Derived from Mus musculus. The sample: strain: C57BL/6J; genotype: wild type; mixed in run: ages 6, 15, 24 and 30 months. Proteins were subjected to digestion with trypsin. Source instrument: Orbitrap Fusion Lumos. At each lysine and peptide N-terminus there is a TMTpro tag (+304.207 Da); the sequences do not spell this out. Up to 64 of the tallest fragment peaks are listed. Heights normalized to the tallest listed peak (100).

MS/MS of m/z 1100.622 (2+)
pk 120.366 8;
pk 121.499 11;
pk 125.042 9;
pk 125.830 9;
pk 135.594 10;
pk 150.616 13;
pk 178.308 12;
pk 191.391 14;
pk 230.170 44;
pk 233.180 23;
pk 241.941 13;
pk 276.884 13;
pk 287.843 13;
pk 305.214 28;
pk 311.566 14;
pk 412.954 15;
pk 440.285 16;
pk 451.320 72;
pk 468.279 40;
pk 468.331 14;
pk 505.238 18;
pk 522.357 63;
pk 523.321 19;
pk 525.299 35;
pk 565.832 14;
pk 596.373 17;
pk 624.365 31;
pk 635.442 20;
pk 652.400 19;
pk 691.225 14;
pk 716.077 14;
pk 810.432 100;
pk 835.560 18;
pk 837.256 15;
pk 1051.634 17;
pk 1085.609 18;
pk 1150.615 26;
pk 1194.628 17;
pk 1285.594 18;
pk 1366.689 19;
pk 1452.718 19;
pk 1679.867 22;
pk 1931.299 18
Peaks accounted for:
451.320	y1 +K
522.357	y2 +A
635.442	y3 +I
835.560	y5 +SL
1051.634	y7 +SE
468.279	b1 +Y
525.299	b2 +G
624.365	b3 +V
810.432	b5 +GE
1452.718	b11
440.285	a1
596.373	a3
305.214	intact tag
Proposed peptide: YGVGEPLESESLIAK
How sure: very high, 99%
Modified residues: only the fixed ones
Chemical formula: C87[13C]14H164N18[15N]4O31
Calculated mass: 2199.2284 Da
Bonds covered: 10 of 14
From protein: Titin (Ttn, A2ASS6)
Taxon: Mus musculus
Stretches of unproven order: G4-E5, P6-E8, S9-E10